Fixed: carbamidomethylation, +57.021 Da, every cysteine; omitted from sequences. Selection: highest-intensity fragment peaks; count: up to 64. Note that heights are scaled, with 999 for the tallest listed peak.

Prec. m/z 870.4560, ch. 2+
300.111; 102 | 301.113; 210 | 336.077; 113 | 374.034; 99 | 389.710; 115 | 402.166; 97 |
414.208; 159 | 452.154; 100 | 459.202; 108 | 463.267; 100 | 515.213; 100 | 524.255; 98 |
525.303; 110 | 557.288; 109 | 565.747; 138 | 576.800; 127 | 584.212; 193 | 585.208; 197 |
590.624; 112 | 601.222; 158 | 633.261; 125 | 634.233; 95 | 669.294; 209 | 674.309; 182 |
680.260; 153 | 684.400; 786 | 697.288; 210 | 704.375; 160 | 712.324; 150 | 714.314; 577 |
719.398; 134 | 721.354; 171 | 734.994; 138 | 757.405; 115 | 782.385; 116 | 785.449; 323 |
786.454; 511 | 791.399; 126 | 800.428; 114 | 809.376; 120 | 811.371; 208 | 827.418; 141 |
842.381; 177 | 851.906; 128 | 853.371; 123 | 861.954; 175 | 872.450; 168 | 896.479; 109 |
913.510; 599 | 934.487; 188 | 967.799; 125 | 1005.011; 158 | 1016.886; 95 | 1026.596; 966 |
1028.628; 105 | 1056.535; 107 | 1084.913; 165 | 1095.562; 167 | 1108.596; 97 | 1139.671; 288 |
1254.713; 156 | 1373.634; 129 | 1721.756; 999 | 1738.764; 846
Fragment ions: {"684.40": "y6", "785.45": "y7", "913.51": "y8", "1026.60": "y9", "1139.67": "y10", "301.11": "b3", "714.31": "b6", "827.42": "b7", "896.48": "y8-NH3", "584.21": "b5-NH3", "697.29": "b6-NH3", "861.95": "prec-NH3++"}
Proposed peptide: GDQWNILQTPILEGR (highly likely, 90%)
PTMs: none; Chemical formula: C77H122N22O24; Monoisotopic mass: 1738.9002 Da; Error: -1.6 ppm; Bond coverage: 6 of 14; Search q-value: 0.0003; Measured neutral mass: 1738.897 Da; Residues the ladder does not order: G1-Q3, W4-N5, P10-R15

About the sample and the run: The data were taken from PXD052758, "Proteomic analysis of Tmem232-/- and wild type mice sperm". The sample was obtained from Mus musculus. Sample conditions: material: sperm from caudal epididymis; time: 8 weeks old; multiplexed genotypes: Tmem232 knockout and wild type. Digestion: trypsin. Acquired on timsTOF Pro. Processing: isotope clusters collapsed and converted to charge 1; other peaks left as measured.